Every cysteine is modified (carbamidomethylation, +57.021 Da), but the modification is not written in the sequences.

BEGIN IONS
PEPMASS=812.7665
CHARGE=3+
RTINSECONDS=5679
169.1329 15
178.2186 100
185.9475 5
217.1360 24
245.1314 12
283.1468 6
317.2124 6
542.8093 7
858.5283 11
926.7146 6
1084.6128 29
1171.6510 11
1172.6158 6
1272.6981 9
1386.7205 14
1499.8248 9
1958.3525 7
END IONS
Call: IMEFTTTLLNTSPEGWK(+114.04)LLK
Reliability: probable
Mods: a diglycine remnant of ubiquitin on K17
Elemental formula: C111H178N26O33S
Mass error: +0.3 ppm
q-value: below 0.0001
Precursor neutral mass: 2435.278 Da
Residues the ladder does not order: I1-M2, E3-L8, P13-E14, G15-K20
What each peak is: 217.14 -> a2, 245.13 -> b2, 542.81 -> y8^2+, 858.53 -> y6, 1084.61 -> y8, 1171.65 -> y9, 1272.70 -> y10, 1386.72 -> y11, 1499.82 -> y12

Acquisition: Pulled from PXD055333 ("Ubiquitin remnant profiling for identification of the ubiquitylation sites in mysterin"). The sample was prepared from Homo sapiens. The protein sample was treated with trypsin for digestion. The mass spectrometer used was Orbitrap Fusion Lumos, with HCD as the fragmentation method.